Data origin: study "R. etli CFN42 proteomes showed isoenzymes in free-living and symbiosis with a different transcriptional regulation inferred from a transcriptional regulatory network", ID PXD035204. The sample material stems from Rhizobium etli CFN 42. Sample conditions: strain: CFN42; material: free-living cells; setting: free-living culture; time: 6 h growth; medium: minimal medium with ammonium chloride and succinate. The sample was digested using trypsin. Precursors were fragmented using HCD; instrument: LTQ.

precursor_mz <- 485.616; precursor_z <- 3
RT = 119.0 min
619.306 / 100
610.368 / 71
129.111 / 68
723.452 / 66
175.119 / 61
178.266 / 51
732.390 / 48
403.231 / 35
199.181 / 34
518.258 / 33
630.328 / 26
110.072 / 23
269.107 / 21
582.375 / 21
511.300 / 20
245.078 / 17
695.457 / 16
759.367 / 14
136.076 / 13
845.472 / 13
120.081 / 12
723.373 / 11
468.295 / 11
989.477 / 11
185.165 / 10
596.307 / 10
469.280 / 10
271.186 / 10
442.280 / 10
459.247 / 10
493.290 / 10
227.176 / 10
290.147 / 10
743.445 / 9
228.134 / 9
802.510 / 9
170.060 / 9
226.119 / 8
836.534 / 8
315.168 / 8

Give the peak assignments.
  175.119 y(1)+
  290.147 y(2)+
  403.231 y(3)+
  518.258 y(4)+
  619.306 y(5)+
  732.390 y(6)+
  845.472 y(7)+
  511.300 b(5)+
  610.368 b(6)+
  723.452 b(7)+
  836.534 b(8)+
  493.290 b(5)-H2O+
  582.375 a(6)+
  695.457 a(7)+
  199.181 int(LI-CO)
  227.176 int(LI)

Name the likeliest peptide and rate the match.
GRPLSVLITDIDR
Match probability: 99%

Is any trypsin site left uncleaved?
No missed cleavages.

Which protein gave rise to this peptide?
diguanylate cyclase (celR2, Q2K9Q4), residues 321 to 333.

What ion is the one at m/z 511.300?
Ion b(5)+ is the peak at m/z 511.300: the first 5 residues (GRPLS), charge 1+.

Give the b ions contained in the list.
b5, b6, b7 and b8.